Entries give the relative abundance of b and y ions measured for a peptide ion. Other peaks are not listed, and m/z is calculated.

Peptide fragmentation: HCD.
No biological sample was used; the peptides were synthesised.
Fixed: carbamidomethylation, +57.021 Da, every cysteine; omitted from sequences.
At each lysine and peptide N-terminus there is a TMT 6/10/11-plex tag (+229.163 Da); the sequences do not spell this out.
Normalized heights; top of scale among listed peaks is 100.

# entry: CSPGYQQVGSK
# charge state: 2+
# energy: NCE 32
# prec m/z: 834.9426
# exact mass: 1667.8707
|| m/z || Abund || annotation ||
|| 376.2757 || 40 || y1 ||
|| 390.2009 || 79 || b1 ||
|| 463.3078 || 21 || y2 ||
|| 477.2329 || 100 || b2 ||
|| 520.3292 || 94 || y3 ||
|| 596.8298 || 20 || y9++ ||
|| 619.3976 || 33 || y4 ||
|| 631.3071 || 17 || b4 ||
|| 640.3458 || 19 || y10++ ||
|| 747.4562 || 30 || y5 ||
|| 794.3704 || 39 || b5 ||
|| 875.5148 || 28 || y6 ||
|| 922.4290 || 29 || b6 ||
|| 1038.5781 || 12 || y7 ||
|| 1050.4875 || 35 || b7 ||
|| 1095.5996 || 13 || y8 ||
|| 1149.5560 || 41 || b8 ||
|| 1192.6523 || 96 || y9 ||
|| 1206.5775 || 12 || b9 ||
|| 1279.6843 || 36 || y10 ||
|| 1293.6095 || 14 || b10 ||

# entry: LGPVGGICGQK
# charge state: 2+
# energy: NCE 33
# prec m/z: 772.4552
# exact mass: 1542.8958
|| m/z || Abund || annotation ||
|| 343.2543 || 100 || b1 ||
|| 376.2757 || 50 || y1 ||
|| 400.2757 || 66 || b2 ||
|| 497.3285 || 4 || b3 ||
|| 504.3343 || 11 || y2 ||
|| 561.3558 || 36 || y3 ||
|| 572.8209 || 10 || y9++ ||
|| 596.3969 || 38 || b4 ||
|| 601.3317 || 21 || y10++ ||
|| 653.4184 || 17 || b5 ||
|| 710.4398 || 20 || b6 ||
|| 721.3864 || 58 || y4 ||
|| 823.5239 || 17 || b7 ||
|| 834.4705 || 11 || y5 ||
|| 891.4919 || 22 || y6 ||
|| 948.5134 || 63 || y7 ||
|| 983.5546 || 9 || b8 ||
|| 1040.5760 || 6 || b9 ||
|| 1047.5818 || 13 || y8 ||
|| 1144.6346 || 27 || y9 ||
|| 1168.6346 || 10 || b10 ||
|| 1201.6560 || 60 || y10 ||

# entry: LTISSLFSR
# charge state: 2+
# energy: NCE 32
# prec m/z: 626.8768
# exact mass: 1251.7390
|| m/z || Abund || annotation ||
|| 175.1190 || 100 || y1 ||
|| 262.1510 || 4 || y2 ||
|| 343.2543 || 28 || b1 ||
|| 409.2194 || 3 || y3 ||
|| 444.3019 || 14 || b2 ||
|| 522.3035 || 2 || y4 ||
|| 557.3860 || 11 || b3 ||
|| 644.4180 || 9 || b4 ||
|| 696.3675 || 14 || y6 ||
|| 731.4501 || 23 || b5 ||
|| 809.4516 || 10 || y7 ||
|| 844.5341 || 26 || b6 ||
|| 910.4993 || 38 || y8 ||
|| 991.6025 || 14 || b7 ||
|| 1078.6345 || 9 || b8 ||